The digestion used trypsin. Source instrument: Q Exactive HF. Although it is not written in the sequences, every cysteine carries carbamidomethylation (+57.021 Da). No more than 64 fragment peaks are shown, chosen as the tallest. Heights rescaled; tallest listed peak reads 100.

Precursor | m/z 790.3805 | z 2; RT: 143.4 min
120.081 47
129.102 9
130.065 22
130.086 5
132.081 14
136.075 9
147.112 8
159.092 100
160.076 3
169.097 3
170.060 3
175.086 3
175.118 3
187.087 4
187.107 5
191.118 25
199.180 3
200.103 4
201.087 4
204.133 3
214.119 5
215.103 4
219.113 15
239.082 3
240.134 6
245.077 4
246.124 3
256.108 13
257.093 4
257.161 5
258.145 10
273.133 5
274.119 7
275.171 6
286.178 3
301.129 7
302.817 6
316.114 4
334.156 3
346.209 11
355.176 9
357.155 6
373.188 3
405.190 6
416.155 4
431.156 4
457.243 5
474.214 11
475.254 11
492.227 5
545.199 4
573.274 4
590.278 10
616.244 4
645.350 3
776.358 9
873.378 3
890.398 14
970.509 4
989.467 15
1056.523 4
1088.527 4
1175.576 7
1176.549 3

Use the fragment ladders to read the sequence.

With a charge of 2+, the precursor at m/z 790.3805 amounts to 1578.746 Da as a neutral molecule.

Start at 19.018 (water plus a proton) and follow the y series from the C-terminus:
y1 147.112: +128.094 = K
y2 275.171: +128.059 = Q
y3 346.209: +71.038 = A
y4 475.254: +129.045 = E
y5 590.278: +115.024 = D
y6 776.358: +186.080 = W
y7 890.398: +114.040 = N
y8 989.467: +99.069 = V
y9 1088.527: +99.060 = V
y10 1175.576: +87.049 = S
Between the last y ion and the whole peptide (MH+): 404.18 = residues left unassigned

The b series goes from the N-terminus, and its starting value is a proton (1.007):
b2 219.113: +218.106 = a gap that may be A + F (this step gives no order)
b3 405.190: +186.077 = W
b4 492.227: +87.037 = S

Putting the steps together: [218.106]WSVVNWDEAQK. This is not a full sequence.

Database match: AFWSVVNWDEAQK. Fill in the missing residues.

218.106 = AF (calculated 218.106)
The peptide's calculated mass is 1578.747 Da.

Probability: 0.99
Fragment assignments:
immonium F: 120.081
y1-H2O: 129.102
y1-NH3: 130.086
y1: 147.112
immonium W: 159.092
int. SV-H2O: 169.097
int. SV: 187.107
a2: 191.118
int. AQ: 200.103
int. EA: 201.087
int. VN: 214.119
b2: 219.113
int. DE: 245.077
int. WS-CO: 246.124
int. WS-H2O: 256.108
y2-H2O: 257.161
y2-NH3: 258.145
int. NW-CO: 273.133
int. WS: 274.119
y2: 275.171
int. SVV: 286.178
int. NW: 301.129
int. DEA: 316.114
int. FW: 334.156
y3: 346.209
int. WSV-H2O: 355.176
int. WSV: 373.188
b3: 405.190
int. NWD: 416.155
int. WDE: 431.156
y4-H2O: 457.243
b4-H2O: 474.214
y4: 475.254
b4: 492.227
int. NWDE: 545.199
b5-H2O: 573.274
y5: 590.278
y6: 776.358
y7-NH3: 873.378
y7: 890.398
y8: 989.467
y9: 1088.527
y10: 1175.576